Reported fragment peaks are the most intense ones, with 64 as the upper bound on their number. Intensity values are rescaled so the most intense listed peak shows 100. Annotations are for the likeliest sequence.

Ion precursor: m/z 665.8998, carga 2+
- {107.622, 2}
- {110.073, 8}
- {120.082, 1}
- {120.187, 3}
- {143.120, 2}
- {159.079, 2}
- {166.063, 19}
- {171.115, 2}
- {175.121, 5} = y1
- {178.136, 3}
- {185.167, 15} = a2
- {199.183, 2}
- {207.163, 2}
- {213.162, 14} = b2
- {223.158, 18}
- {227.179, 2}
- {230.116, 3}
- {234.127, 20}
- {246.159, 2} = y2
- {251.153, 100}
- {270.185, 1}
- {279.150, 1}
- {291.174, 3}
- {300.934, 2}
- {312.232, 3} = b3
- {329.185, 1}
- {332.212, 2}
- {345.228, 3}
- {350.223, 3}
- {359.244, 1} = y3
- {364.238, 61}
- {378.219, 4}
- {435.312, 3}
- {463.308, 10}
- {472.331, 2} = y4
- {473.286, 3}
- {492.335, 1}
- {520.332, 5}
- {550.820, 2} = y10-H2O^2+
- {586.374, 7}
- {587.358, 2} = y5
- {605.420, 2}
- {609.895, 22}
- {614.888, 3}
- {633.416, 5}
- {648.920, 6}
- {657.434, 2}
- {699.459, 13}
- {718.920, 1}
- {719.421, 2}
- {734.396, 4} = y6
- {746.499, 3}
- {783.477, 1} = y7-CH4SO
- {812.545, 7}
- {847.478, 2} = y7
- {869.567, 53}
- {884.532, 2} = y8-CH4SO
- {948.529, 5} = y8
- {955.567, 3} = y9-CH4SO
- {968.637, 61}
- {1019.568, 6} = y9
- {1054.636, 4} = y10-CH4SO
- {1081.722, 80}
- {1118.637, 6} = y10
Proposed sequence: VIVATLM(+15.99)DLIAR
How sure: highly likely
Lower-ranked matches: none
Modifications: oxidation on M7
Molecular formula: C59H107N15O17S
Monoisotopic mass: 1329.7690 Da
Mass error: +12.0 ppm
Share of listed intensity explained: 12%
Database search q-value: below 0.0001
Stretches of unproven order: V1-I2
Probably mixed in: LHLVGILLQGLR (2+, m/z 666.44): 251.153 -> b2 | 345.228 -> y3 | 364.238 -> b3 | 463.308 -> b4 | 473.286 -> y4 | 520.332 -> b5 | 586.374 -> y5 | 633.416 -> b6 | 699.459 -> y6 | 746.499 -> b7 | 812.545 -> y7 | 869.567 -> y8 | 968.637 -> y9 | 1081.722 -> y10

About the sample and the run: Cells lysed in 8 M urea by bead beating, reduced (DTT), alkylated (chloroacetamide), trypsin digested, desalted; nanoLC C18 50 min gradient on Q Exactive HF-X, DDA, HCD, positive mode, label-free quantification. Cleaved with trypsin. Acquisition: HCD on Q Exactive HF-X.